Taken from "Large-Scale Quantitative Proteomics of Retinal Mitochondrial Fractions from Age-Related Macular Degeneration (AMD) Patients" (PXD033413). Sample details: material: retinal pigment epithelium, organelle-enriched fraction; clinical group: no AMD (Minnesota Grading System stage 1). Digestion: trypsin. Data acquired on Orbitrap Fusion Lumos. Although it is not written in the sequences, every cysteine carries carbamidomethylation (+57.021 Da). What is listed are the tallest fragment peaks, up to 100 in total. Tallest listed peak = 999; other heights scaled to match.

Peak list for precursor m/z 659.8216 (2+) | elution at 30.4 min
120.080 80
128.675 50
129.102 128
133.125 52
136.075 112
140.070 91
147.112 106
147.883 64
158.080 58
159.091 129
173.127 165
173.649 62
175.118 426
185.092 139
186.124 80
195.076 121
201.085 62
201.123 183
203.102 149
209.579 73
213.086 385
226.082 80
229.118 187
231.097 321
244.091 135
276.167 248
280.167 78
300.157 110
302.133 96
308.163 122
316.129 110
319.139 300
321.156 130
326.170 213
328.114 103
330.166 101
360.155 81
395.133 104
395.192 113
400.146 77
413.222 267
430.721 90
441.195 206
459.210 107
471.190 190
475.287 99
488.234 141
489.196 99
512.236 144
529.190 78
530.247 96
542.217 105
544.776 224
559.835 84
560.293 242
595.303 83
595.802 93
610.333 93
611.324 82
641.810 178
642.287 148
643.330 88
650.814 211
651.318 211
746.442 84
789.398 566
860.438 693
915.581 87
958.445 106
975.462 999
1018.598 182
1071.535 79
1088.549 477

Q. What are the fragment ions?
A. Imm-F (120.080) | y1 (175.118) | int. LD-CO (201.123) | a2 (203.102) | b2-H2O (213.086) | int. LD (229.118) | b2 (231.097) | y2 (276.167) | int. LDA (300.157) | b3-H2O (326.170) | int. TLD (330.166) | y3 (413.222) | y7²⁺ (430.721) | b4-H2O (441.195) | b4 (459.210) | y8²⁺ (488.234) | b5-H2O (512.236) | b5 (530.247) | y9²⁺ (544.776) | y4 (560.293) | y10²⁺ (595.303) | y10²⁺+i (595.802) | y5-H2O (643.330) | precursor-H2O²⁺ (650.814) | precursor-H2O²⁺+i (651.318) | y6 (789.398) | y7 (860.438) | y8-NH3 (958.445) | y8 (975.462) | y9 (1088.549)

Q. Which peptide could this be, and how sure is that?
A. ETLDAQTFHTR (near certain)

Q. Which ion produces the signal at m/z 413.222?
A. Ion: y3. m/z: 413.222. Corresponds to the last 3 residues (HTR), charge 1+.

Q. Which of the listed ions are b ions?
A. b2, b4 and b5.